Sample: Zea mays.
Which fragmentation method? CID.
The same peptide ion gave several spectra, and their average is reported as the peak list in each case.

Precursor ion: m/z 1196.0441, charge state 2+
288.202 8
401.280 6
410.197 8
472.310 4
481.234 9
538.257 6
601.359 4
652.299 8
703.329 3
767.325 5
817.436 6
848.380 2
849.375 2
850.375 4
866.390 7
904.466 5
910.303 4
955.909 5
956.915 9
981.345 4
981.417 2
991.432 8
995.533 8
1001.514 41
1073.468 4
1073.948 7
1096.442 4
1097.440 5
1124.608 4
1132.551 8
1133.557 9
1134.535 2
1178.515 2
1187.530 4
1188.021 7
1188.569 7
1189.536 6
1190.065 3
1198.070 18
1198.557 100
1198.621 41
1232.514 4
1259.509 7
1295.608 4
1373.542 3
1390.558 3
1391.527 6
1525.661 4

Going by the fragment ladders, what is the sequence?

Converting the precursor at m/z 1196.0441 (2+) to neutral mass gives 2390.074 Da.

y-ion ladder, read starting at the C-terminus, from H2O plus a proton (19.018):
y2 288.202: +269.184 = perhaps L/I + R (order unknown)
y3 401.280: +113.078 = L/I
y4 472.310: +71.030 = A
y5 601.359: +129.049 = E
y7 817.436: +216.077 = perhaps C + L/I, or D + T, or E + S (order unknown)
y8 904.466: +87.030 = S
y9 1001.514: +97.048 = P
y10 1132.551: +131.037 = M
y11 1295.608: +163.057 = Y
y13 1525.661: +230.053 = possibly D + D
What is left from the last y ion to MH+: 865.42 = an unread stretch

b series (read from the N-terminus; start 1.007, a proton):
b? 410.197: +409.190 = an unread stretch
b? 481.234: +71.037 = A
b? 538.257: +57.023 = G
b? 652.299: +114.042 = N
b? 767.325: +115.026 = D
b? 866.390: +99.065 = V
b? 981.417: +115.027 = D
b? 1096.442: +115.025 = D
b? 1259.509: +163.067 = Y
b? 1390.558: +131.049 = M

The steps fix <gap 409.190>AGNDVDDYMPS<gap 216.077>EAL<gap 269.184>, where a mass stands for residues that they leave open. Mass does not tell L from I, so L stands for either.

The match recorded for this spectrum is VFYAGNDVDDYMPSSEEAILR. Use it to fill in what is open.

- VFY: calculated 409.200, observed 409.190
- SE: calculated 216.075, observed 216.077
- LR: calculated 269.185, observed 269.184
Its calculated mass is 2390.074 Da, and the precursor gives 2390.074.

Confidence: 0.99
Fragment matches: {"288.202": "y2", "401.280": "y3", "472.310": "y4", "601.359": "y5", "817.436": "y7", "904.466": "y8", "1001.514": "y9", "1132.551": "y10", "1295.608": "y11", "1525.661": "y13", "955.909": "y17^2+", "991.432": "y18^2+", "410.197": "b3", "481.234": "b4", "538.257": "b5", "652.299": "b6", "767.325": "b7", "866.390": "b8", "981.417": "b9", "1096.442": "b10", "1259.509": "b11", "1390.558": "b12", "848.380": "b8-H2O", "849.375": "b8-NH3", "1187.530": "p-NH3^2+", "1097.440": "b10 13C", "1133.557": "y10 13C", "1188.021": "p-NH3^2+ 13C"}